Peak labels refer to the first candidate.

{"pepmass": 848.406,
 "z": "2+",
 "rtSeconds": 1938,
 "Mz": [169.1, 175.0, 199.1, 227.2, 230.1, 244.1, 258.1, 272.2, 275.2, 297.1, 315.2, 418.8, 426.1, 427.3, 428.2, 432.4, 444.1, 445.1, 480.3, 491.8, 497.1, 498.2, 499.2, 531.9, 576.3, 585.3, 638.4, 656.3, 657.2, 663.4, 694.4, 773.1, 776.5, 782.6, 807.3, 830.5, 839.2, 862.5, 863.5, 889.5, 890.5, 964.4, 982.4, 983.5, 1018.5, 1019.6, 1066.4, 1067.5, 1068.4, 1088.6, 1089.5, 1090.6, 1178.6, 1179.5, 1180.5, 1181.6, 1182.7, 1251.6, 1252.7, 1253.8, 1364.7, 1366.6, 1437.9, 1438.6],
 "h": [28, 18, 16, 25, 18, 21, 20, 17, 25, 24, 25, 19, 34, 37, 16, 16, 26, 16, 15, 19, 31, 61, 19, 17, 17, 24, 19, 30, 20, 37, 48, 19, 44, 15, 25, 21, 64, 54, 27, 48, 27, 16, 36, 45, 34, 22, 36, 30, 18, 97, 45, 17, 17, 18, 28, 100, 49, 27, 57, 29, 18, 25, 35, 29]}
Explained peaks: 275.2: y2, 297.1: b3-H2O, 315.2: b3, 427.3: b4-NH3, 444.1: b4, 498.2: b5-NH3, 499.2: b5-NH3 iso1, 576.3: y5, 663.4: y6, 776.5: y7, 807.3: b7, 839.2: prec-H2O++, 889.5: y8, 890.5: y8 iso1, 1018.5: y9, 1019.6: y9 iso1, 1181.6: y10, 1182.7: y10 iso1, 1252.7: y11, 1253.8: y11 iso1, 1364.7: y12-NH3
Peptide matches:
  EANEAYEILSDADKK: 0.99
Modifications: none; Formula: C72H114N18O29; Calculated monoisotopic mass: 1694.7999 Da; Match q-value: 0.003

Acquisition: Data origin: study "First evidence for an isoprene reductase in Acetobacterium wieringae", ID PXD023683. Conditions of this sample: organism: enrichment culture (Acetobacterium wieringae and Comamonas sp.); material: cells; medium: H2/bicarbonate minimal medium; treatment: no isoprene; time: 10 days. Digestion: trypsin. Mass spectrometer Orbitrap Fusion Lumos, fragmentation HCD. Low-resolution MS/MS; allow 0.5 m/z on fragment masses.